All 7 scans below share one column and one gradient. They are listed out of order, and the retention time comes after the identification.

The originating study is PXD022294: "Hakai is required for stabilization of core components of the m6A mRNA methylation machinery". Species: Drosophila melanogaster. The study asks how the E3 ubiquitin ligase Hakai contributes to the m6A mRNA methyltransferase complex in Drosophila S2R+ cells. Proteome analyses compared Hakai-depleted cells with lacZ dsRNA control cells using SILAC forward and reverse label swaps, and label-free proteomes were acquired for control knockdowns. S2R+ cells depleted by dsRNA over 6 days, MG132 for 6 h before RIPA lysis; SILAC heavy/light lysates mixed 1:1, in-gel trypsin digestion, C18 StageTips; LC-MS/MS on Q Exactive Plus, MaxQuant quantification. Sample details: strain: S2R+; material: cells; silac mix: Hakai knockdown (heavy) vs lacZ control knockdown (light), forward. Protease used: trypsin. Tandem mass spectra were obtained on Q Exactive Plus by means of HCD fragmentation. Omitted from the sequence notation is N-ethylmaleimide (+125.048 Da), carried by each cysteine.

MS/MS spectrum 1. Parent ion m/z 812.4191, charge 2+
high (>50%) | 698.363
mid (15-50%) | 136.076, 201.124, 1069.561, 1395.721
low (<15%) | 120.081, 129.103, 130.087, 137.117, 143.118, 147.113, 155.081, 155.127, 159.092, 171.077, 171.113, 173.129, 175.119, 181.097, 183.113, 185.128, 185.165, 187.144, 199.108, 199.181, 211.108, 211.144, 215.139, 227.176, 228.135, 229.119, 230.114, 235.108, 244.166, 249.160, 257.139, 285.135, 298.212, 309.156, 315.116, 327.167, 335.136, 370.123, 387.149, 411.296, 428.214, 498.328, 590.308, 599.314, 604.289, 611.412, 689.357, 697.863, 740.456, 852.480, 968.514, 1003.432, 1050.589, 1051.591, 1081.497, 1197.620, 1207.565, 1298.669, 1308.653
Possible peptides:
1) EVPTQTCELSLLR[Label:13C(6)15N(4)], probability 0.99
Marked peaks: y11^2 = 698.363, y8 = 1069.561, a2 = 201.124, y11 = 1395.721, y9 = 1197.620, y11-H2O^2 = 689.357, y1 = 185.128, internal PT-CO = 171.113, internal PT = 199.108, y7 = 968.514, internal PTQ = 327.167, internal PTQ-H2O = 309.156, y10 = 1298.669, y4 = 498.328, b2 = 229.119, internal PTQT = 428.214, y9-H2O^2 = 590.308, internal TQ = 230.114, y6 = 740.456, internal PT-H2O = 181.097, b2-H2O = 211.108, y2 = 298.212, y3 = 411.296, y9^2 = 599.314, y5 = 611.412, internal LL-CO = 199.181, internal LL = 227.176
Eluted at 118.6 min

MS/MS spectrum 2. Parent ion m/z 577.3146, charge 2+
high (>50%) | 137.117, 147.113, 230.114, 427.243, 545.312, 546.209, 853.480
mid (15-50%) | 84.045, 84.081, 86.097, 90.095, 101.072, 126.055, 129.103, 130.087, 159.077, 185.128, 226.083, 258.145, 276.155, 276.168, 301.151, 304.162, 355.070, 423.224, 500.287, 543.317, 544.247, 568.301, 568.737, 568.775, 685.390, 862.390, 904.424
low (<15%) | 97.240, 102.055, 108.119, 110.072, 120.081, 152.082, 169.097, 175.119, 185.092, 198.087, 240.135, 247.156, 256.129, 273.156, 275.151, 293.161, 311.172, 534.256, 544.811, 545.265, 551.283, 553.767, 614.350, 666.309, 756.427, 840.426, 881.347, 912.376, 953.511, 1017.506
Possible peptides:
1) SAAAPAAAPAVEK, probability 0.99
Marked peaks: b3 = 230.114, y9^2 = 427.243, y9 = 853.480, y1 = 147.113, y1-H2O = 129.103, imm. E-H2O = 84.045, b4 = 301.151, b2 = 159.077, y1-NH3 = 130.087, y2-H2O = 258.145, y2 = 276.155, imm. K-NH3 = 84.081, y5 = 543.317, y7 = 685.390, a4 = 273.156, imm. E = 102.055, internal AAP = 240.135, internal AAAP = 311.172, y8 = 756.427, y6 = 614.350
Eluted at 32.8 min

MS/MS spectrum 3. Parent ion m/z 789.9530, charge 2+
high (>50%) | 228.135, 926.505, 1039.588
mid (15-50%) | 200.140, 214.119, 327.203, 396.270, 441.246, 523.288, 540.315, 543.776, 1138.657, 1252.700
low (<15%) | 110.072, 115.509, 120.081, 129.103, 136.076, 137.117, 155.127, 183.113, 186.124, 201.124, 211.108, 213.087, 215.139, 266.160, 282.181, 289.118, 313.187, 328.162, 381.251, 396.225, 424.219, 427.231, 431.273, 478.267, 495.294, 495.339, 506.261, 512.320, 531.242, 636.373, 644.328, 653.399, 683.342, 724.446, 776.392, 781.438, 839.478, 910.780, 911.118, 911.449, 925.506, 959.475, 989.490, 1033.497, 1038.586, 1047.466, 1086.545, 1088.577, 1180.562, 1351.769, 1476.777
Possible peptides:
1) LNVNVISDTQVLQK[Label:13C(6)15N(2)], probability 0.99
Marked peaks: y9 = 1039.588, b2 = 228.135, y8 = 926.505, y11 = 1252.700, b5 = 540.315, internal NV = 214.119, b3 = 327.203, b4 = 441.246, y10 = 1138.657, y3 = 396.270, b5-NH3 = 523.288, a2 = 200.140, internal NV-CO = 186.124, internal VNV = 313.187, y7 = 839.478, b4-NH3 = 424.219, y6 = 724.446, y1 = 155.127, y12 = 1351.769, internal IS-H2O = 183.113, a5 = 512.320, b2-NH3 = 211.108, internal NVNV = 427.231, y4 = 495.339, internal IS = 201.124, b6 = 653.399, prec-NH3^2 = 781.438, internal NVN = 328.162, y2-NH3 = 266.160, b6-NH3 = 636.373, y1-H2O = 137.117
Eluted at 101.3 min

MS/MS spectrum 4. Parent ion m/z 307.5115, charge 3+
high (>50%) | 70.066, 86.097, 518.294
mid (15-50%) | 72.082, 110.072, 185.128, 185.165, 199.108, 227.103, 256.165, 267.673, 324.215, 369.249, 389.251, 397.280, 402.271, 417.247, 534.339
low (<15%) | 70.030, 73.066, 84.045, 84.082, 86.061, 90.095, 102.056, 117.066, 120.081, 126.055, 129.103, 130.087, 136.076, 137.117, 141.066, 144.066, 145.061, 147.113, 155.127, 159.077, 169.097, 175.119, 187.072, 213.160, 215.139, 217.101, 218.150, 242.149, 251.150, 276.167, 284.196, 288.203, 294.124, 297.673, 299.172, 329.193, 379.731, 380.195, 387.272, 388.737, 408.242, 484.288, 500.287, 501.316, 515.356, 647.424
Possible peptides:
1) SGELHLVR[Label:13C(6)15N(4)], probability 0.99
Marked peaks: imm. L/I = 86.097, y7^2 = 417.247, y4^2 = 267.673, imm. V = 72.082, y1 = 185.128, y5^2 = 324.215, y3 = 397.280, imm. H = 110.072, y4 = 534.339, y6-H2O^2 = 379.731, y2 = 284.196, internal ELH = 380.195, a2 = 117.066, imm. E = 102.056, y5 = 647.424, b2 = 145.061, imm. E-H2O = 84.045, y7-H2O^2 = 408.242, y6^2 = 388.737
Eluted at 33.7 min

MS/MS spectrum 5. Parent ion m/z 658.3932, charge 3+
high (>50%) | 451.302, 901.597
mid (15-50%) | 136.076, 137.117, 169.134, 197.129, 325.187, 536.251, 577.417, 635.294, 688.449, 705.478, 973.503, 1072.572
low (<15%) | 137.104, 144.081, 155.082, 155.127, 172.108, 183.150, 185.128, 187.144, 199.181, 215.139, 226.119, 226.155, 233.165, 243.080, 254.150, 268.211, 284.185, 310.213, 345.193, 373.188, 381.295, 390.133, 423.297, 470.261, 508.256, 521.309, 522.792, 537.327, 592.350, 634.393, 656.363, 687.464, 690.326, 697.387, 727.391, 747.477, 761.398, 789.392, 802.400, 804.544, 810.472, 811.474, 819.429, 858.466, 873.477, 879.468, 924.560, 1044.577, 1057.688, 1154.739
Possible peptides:
1) FK[Label:13C(6)15N(2)]PGAFYPGVPVQPVLLK[Label:13C(6)15N(2)], probability 0.99
Marked peaks: y8 = 901.597, y8^2 = 451.302, b9 = 973.503, y5 = 577.417, b10 = 1072.572, y1-H2O = 137.117, internal VP-CO = 169.134, internal PVQ = 325.187, y6-NH3 = 688.449, y6 = 705.478, internal VP = 197.129, imm. Y = 136.076, internal PGAFY = 536.251, y7 = 804.544, b7 = 819.429, internal PG = 155.082, b2 = 284.185, y1 = 155.127, internal PVQPVL = 634.393, internal PGV = 254.150, internal PGAF = 373.188, y11 = 1154.739, internal PVQPV = 521.309, internal PVL = 310.213, internal QP = 226.119, y2 = 268.211, y3 = 381.295, b7-NH3 = 802.400, a10 = 1044.577, internal PVLL = 423.297, b6 = 656.363, y10 = 1057.688
Eluted at 124.8 min

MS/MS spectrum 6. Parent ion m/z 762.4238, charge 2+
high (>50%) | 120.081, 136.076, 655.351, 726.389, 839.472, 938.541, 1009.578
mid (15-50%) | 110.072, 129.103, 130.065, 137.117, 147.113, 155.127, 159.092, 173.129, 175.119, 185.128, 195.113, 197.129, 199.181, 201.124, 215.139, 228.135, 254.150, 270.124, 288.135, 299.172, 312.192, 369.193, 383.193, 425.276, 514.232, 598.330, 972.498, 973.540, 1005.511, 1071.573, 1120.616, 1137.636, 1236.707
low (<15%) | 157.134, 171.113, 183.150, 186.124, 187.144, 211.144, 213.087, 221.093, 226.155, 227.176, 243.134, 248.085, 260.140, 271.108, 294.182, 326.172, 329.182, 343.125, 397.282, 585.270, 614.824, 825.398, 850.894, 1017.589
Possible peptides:
1) WTVQAVLAGSDQLK[Label:13C(6)15N(2)], probability 0.99
Marked peaks: y8 = 839.472, y10 = 1009.578, y9 = 938.541, y7 = 726.389, y6 = 655.351, b2-H2O = 270.124, y11 = 1137.636, imm. W = 159.092, b2 = 288.135, b3-H2O = 369.193, y12 = 1236.707, y1-H2O = 137.117, y1 = 155.127, internal VQA = 299.172, y11-NH3 = 1120.616, y5 = 598.330, a2 = 260.140, internal TVQ = 329.182
Eluted at 123.6 min

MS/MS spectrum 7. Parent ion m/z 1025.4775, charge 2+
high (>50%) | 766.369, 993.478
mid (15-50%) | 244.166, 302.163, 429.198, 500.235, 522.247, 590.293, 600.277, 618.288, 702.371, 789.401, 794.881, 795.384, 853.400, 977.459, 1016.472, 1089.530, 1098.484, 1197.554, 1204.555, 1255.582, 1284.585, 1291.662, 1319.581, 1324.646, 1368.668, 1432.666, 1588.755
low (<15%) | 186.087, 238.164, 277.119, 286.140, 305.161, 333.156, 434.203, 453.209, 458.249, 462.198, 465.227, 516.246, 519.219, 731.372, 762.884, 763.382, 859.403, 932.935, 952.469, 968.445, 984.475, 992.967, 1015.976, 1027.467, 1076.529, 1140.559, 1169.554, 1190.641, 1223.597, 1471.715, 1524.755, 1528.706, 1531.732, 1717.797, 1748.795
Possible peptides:
1) GGAFEGVIDDHVSPFGYM[Oxidation]K[Label:13C(6)15N(2)], probability 0.99
Marked peaks: prec-CH4SO^2 = 993.478, y6 = 766.369, y7 = 853.400, y12 = 1432.666, y11 = 1319.581, b13 = 1284.585, b7 = 618.288, b12 = 1197.554, prec-H2O^2 = 1016.472, y14 = 1588.755, y14^2 isotope = 795.384, y2 = 302.163, y14^2 = 794.881, y6-CH4SO = 702.371, y12-CH4SO = 1368.668, y9 = 1089.530, y4 = 522.247, y7-CH4SO = 789.401, a7 = 590.293, y10 = 1204.555, b11 = 1098.484, b7-H2O = 600.277, y11-CH4SO = 1255.582, a4 = 305.161, y8 = 952.469, y16^2 = 932.935, b3 = 186.087, b4 = 333.156, b15 = 1528.706, b17 = 1748.795, b8 = 731.372, y14-CH4SO = 1524.755, b5 = 462.198, y15 = 1717.797, y15^2 = 859.403, y14-CH4SO^2 isotope = 763.382, internal FE = 277.119, a12 = 1169.554, b6 = 519.219, y13 = 1531.732, y14-CH4SO^2 = 762.884, internal EGV = 286.140, y4-CH4SO = 458.249, a5 = 434.203, y2-CH4SO = 238.164, y10-CH4SO = 1140.559, y3 = 465.227
Eluted at 110.3 min